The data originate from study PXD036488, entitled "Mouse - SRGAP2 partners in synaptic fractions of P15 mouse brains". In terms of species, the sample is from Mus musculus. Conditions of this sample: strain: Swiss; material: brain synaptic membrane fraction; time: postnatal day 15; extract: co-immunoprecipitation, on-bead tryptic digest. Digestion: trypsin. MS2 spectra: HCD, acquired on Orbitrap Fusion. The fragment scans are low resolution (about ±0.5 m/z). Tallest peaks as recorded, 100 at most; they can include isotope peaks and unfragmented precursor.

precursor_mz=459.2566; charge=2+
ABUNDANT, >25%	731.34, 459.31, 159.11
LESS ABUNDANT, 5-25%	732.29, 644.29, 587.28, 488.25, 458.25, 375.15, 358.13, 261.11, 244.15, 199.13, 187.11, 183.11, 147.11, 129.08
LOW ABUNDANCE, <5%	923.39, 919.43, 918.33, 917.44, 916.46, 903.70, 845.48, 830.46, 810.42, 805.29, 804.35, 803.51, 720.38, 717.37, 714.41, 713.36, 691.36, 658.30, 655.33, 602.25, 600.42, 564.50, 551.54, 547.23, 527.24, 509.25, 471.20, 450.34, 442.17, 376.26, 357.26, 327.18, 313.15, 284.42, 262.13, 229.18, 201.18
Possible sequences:
1) SVSGVLNGGK (99%)
PTMs: none
Monoisotopic mass: 916.4978 Da
Explained intensity: 71%
Bonds covered: 7 of 9
Source protein: Fibroblast growth factor 13 (Fgf13, P70377)
Matched peaks:
- y1, 147.11
- y3, 261.11
- y4, 375.15
- y5, 488.25
- y6, 587.28
- y7, 644.29
- y8, 731.34
- b2, 187.11
- y1-H2O, 129.08
- y3-NH3, 244.15
- y4-NH3, 358.13
- y5-NH3, 471.20
- y8-H2O, 713.36
- b4-H2O, 313.15
- a2, 159.11
- precursor-H2O^2, 450.34
- y4+i, 376.26
- y8+i, 732.29